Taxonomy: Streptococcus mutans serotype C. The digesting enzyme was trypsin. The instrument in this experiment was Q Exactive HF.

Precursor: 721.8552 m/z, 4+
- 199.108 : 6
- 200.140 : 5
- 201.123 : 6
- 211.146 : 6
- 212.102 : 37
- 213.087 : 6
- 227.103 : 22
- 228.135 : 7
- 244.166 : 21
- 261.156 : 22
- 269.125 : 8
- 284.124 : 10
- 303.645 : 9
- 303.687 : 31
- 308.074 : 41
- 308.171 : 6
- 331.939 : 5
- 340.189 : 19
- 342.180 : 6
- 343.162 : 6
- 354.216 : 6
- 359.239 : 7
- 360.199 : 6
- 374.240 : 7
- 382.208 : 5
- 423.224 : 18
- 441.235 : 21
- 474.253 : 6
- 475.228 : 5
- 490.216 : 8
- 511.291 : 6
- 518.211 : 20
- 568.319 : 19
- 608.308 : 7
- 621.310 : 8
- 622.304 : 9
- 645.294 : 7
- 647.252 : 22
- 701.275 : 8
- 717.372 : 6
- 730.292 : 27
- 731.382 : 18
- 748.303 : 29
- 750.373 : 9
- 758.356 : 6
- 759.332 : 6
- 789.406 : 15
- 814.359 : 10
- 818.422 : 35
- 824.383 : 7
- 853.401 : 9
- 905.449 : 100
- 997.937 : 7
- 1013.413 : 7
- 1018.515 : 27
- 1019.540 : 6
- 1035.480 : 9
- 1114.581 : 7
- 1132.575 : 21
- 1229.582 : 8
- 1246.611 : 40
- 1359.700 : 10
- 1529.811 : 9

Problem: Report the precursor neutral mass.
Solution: 2883.392 Da. Working: subtract the proton mass 1.00728 from the m/z, then multiply by 4.

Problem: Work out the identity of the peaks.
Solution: 199.108 int(TP), 200.140 int(NI-28), 201.123 int(LS), 211.146 int(PI), 212.102 int(PN), 227.103 int(PE), 228.135 int(NI), 261.156 y2, 269.125 int(GPN), 284.124 int(PEG), 308.074 b2, 308.171 int(GHL), 340.189 int(PIE), 342.180 int(INN), 374.240 y3, 382.208 int(GPNI), 441.235 int(PIET), 490.216 a4, 518.211 b4, 568.319 y5, 608.308 int(PEGPNI), 647.252 b5, 730.292 b6-18, 731.382 y6, 748.303 b6, 818.422 y7, 905.449 y8, 1013.413 b9-18, 1132.575 y10, 1229.582 y11-17, 1246.611 y11, 1359.700 y12, 1529.811 y14

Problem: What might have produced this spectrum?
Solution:
#1 M(+15.99)C(+57.02)PIETPEGPNIGLINNLSSYGHLNK (very strong)

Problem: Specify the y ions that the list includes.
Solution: y2, y3, y5, y6, y7, y8, y10, y11, y12 and y14.

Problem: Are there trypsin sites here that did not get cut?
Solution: The peptide contains none.

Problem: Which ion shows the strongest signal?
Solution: The peak at m/z 905.449 comes from y8, that is, the last 8 residues (SSYGHLNK), charge 1+.